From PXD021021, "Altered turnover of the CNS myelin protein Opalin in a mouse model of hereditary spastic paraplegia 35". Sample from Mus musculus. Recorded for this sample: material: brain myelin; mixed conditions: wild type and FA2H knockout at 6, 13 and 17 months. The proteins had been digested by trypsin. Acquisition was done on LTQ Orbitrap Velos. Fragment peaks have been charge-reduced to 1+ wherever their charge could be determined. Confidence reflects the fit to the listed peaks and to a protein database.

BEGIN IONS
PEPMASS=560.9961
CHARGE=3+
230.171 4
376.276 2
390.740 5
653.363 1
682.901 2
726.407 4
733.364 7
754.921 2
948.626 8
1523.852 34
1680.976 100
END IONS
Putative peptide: [TMT6plex]-SATEN[Deamidated]SK[TMT6plex]QK[TMT6plex]
Confidence in the match: moderate
What each peak is:
948.626,y4
733.364,b5
230.171,tag ion
376.276,y1
682.901,y8 2+
653.363,b8 2+